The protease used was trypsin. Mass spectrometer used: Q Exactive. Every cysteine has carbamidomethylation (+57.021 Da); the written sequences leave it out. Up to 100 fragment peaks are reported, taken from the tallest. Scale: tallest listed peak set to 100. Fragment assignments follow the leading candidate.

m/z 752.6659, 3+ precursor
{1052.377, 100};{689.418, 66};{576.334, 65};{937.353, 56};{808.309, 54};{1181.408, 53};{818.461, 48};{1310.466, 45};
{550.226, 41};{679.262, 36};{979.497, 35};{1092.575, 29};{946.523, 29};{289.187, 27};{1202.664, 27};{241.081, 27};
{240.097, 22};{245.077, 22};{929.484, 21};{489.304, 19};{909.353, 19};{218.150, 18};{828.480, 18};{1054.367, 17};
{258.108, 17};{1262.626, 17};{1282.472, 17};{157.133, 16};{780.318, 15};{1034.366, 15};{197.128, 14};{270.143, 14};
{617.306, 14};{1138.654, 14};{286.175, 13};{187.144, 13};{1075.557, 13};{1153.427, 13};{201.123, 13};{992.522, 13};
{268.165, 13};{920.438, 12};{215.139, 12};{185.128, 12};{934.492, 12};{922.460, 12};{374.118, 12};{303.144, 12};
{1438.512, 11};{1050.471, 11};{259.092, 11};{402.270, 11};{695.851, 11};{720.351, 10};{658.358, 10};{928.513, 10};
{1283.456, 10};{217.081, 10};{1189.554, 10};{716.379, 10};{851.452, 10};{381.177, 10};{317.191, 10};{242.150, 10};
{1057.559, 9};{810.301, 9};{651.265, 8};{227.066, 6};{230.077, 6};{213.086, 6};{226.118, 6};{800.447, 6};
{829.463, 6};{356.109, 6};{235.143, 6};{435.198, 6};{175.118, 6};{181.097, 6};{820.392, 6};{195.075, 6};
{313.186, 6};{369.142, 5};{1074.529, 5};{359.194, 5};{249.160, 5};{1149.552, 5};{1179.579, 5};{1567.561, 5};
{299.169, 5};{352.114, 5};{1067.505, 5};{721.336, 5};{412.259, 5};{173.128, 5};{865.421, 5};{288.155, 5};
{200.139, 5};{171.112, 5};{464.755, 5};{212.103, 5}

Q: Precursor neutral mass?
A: Neutral mass: 2254.976 Da; formula: (m/z − 1.00728) × 3.

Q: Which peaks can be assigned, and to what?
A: 218.150 is y2 +AK; 289.187 is y3 +A; 402.270 is y4 +L; 489.304 is y5 +S; 576.334 is y6 +S; 689.418 is y7 +L; 818.461 is y8 +E; 946.523 is y9 +Q; 1075.557 is y10 +E; 435.198 is b3 +YRD; 550.226 is b4 +D; 679.262 is b5 +E; 808.309 is b6 +E; 937.353 is b7 +E; 1052.377 is b8 +D; 1181.408 is b9 +E; 1310.466 is b10 +E; 1438.512 is b11 +Q; 1567.561 is b12 +E; 200.139 is y2-H2O; 201.123 is y2-NH3; 800.447 is y8-H2O; 928.513 is y9-H2O; 929.484 is y9-NH3; 464.755 is y9-H2O++; 1057.559 is y10-H2O; 303.144 is b2-NH3; 1034.366 is b8-H2O; 780.318 is a6; 909.353 is a7; 1153.427 is a9; 1282.472 is a10; 157.133 is LA-CO internal; 185.128 is LA internal; 217.081 is DE-CO internal; 227.066 is DE-H2O internal; 240.097 is EQ-H2O internal; 241.081 is EE-H2O internal; 245.077 is DE internal; 258.108 is EQ internal; 259.092 is EE internal; 270.143 is LSS-H2O internal; 288.155 is LSS internal; 356.109 is DEE-H2O internal; 359.194 is SSLA internal; 374.118 is DEE internal

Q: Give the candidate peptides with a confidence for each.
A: YRDDEEEDEEQELSSLAAK, secure

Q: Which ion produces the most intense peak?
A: The peak at m/z 1052.377 is the ion b8, which here means the first 8 residues (YRDDEEED), charge 1+.

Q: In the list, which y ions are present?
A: y2, y3, y4, y5, y6, y7, y8, y9 and y10.

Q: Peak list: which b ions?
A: b3, b4, b5, b6, b7, b8, b9, b10, b11 and b12.